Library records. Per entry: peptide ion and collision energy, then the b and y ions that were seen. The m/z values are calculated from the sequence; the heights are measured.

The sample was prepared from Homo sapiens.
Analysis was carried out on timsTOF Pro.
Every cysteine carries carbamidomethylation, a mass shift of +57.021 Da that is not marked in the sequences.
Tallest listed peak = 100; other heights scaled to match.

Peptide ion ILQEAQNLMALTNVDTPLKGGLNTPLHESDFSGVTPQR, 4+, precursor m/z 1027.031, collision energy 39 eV
355.234 85 b3
501.278 26 y4
555.314 84 b5
797.415 98 b7
891.468 100 y8
1041.540 45 b9

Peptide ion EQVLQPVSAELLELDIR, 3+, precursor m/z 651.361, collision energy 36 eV
470.261 38 b4
598.320 100 b5
645.357 83 y5
758.441 76 y6
871.525 90 y7
1158.636 40 y10

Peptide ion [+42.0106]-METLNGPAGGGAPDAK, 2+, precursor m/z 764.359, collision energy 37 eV
303.101 56 b2
404.149 65 b3
430.230 100 y4
558.288 31 y6
615.310 79 y7
672.331 95 y8
840.421 99 y10
897.442 49 y11

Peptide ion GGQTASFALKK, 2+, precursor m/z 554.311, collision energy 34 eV
243.109 89 b3
275.208 80 y2
606.397 91 y5
693.429 91 y6
764.466 100 y7
865.514 46 y8

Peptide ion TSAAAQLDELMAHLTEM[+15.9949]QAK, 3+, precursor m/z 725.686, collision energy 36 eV
260.124 23 b3
493.244 11 y4
530.257 64 b6
709.344 16 y12^2
723.334 21 y6
766.858 45 y13^2
823.400 30 y14^2
836.418 26 y7
887.411 50 b9
887.429 41 y15^2
915.424 18 b17^2
922.948 39 y16^2
958.466 100 y17^2
973.477 29 y8
993.985 46 y18^2
1044.514 25 y9
1175.555 26 y10
1288.639 29 y11

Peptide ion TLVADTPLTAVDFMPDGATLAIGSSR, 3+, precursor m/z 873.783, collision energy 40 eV
406.204 46 y4
519.289 83 y5
572.801 81 y12^2
590.326 37 y6
601.319 67 b6
698.372 62 b7
703.410 21 y7
804.457 46 y8
811.456 28 b8
912.504 100 b9
932.516 64 y10
983.541 82 b10
1047.543 53 y11
1144.596 29 y12
1197.636 13 b12
1344.705 22 b13

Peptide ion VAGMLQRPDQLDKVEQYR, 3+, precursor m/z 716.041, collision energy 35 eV
466.241 44 y3
472.259 47 b5
589.812 67 y9^2
595.283 40 y4
694.352 51 y5
695.852 100 y11^2
773.902 42 y12^2
822.447 65 y6
837.932 63 y13^2
894.474 61 y14^2
937.474 32 y7
959.994 72 y15^2
988.505 42 y16^2
1024.023 50 y17^2
1050.558 27 y8
1178.616 50 y9
1293.643 42 y10

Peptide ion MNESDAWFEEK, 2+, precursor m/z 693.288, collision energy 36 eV
375.133 54 b3
405.198 48 y3
552.266 57 y4
738.346 77 y5
809.383 100 y6
834.309 61 b7
924.410 95 y7
1011.442 49 y8
1140.484 74 y9
1254.527 48 y10

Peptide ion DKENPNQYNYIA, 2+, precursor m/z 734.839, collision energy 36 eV
373.172 87 b3
487.215 57 b4
826.369 59 b7
989.432 100 b8
1103.475 39 b9
1266.539 85 b10

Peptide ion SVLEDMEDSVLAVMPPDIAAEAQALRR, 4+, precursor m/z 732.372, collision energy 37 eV
422.243 24 y7^2
429.234 39 b4
544.261 42 b5
549.823 70 y10^2
607.336 46 y11^2
655.862 65 y12^2
704.389 100 y13^2
769.909 65 y14^2
804.344 60 b7
819.443 45 y15^2
843.480 35 y7
854.962 72 y16^2
911.504 68 y17^2
919.371 30 b8
1004.554 35 y19^2
1006.403 26 b9
1062.068 63 y20^2
1289.593 35 b12

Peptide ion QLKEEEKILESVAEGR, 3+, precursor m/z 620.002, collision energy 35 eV
232.140 22 y2
432.220 56 y4
499.287 33 b4
499.779 100 b8^2
531.289 51 y5
551.317 63 y10^2
556.322 56 b9^2
618.321 25 y6
628.330 33 b5
744.881 66 y13^2
747.363 49 y7
757.373 26 b6
808.928 74 y14^2
860.447 47 y8
885.468 7 b7
973.531 45 y9
998.552 20 b8
1101.626 58 y10

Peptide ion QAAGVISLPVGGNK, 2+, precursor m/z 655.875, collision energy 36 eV
318.177 31 y3
375.199 57 y4
427.230 14 b5
571.320 55 y6
684.404 63 y7
771.436 100 y8
884.520 28 y9
983.588 31 y10
1040.610 36 y11
1111.647 55 y12